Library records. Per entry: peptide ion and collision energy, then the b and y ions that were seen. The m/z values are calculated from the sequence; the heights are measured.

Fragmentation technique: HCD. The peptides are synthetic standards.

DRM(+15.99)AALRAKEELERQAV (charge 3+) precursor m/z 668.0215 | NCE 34
(118.086,30) y1
(189.123,20) y2
(272.135,40) b2
(415.719,20) b7++
(473.283,30) y4
(586.817,10) y10++
(602.326,50) y5
(644.327,20) b11++
(715.410,40) y6
(721.410,20) y12++
(756.928,30) y13++
(765.391,20) b13++
(792.447,100) y14++
(844.452,50) y7
(865.965,10) y15++
(973.495,30) y8
(1172.627,20) y10

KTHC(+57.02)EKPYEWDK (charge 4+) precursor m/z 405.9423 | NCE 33
(147.113,93) y1
(184.108,17) b3++
(262.140,100) y2
(367.209,11) b3
(392.692,9) b6++
(419.193,28) y6++
(448.219,98) y3
(464.540,30) y10+++
(483.240,7) y7++
(492.219,19) b11+++
(498.222,39) y11+++
(522.750,6) b8++
(577.262,52) y4
(587.271,9) b9++
(627.777,37) y9++
(656.282,31) b5
(696.306,4) y10++
(740.325,35) y5
(784.377,7) b6
(837.378,63) y6
(965.473,7) y7

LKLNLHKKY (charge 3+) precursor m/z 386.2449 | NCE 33
(182.081,100) y1
(242.186,31) b2
(288.169,10) y4++
(310.176,89) y2
(344.711,14) y5++
(401.732,34) y6++
(438.271,67) y3
(458.274,72) y7++
(469.313,15) b4
(522.322,64) y8++
(575.330,63) y4
(688.414,30) y5
(802.457,47) y6
(915.541,17) y7